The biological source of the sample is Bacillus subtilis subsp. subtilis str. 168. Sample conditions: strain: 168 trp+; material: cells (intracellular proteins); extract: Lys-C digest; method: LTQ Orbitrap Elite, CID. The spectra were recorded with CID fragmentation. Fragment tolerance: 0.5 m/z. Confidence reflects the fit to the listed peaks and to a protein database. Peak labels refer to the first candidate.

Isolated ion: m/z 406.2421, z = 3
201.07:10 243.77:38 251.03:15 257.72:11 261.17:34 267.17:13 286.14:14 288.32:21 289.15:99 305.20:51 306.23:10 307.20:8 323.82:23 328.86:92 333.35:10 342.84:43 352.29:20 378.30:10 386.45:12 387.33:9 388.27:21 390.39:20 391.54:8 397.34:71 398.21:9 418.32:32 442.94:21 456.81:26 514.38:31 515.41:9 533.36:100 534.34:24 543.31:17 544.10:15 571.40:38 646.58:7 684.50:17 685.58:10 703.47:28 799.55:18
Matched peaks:
y3 +GTK: 305.20
y4 +L: 418.32
y5 +D: 533.36
y5 2+: 267.17
y6 +L: 646.58
y6 2+: 323.82
y7 +G: 703.47
y7 2+: 352.29
y10 2+ +RIL: 543.31
b4: 514.38
b4 2+: 257.72
b5 +G: 571.40
b5 2+: 286.14
b6 +L: 684.50
b6 2+: 342.84
b7 +D: 799.55
b4 13C: 515.41
y5 13C: 534.34
b6 13C: 685.58
Potential peptides:
* MRILGLDLGTK (confident)
Error: +2.9 ppm
Explained intensity: 48%
Bond coverage: 6 of 10
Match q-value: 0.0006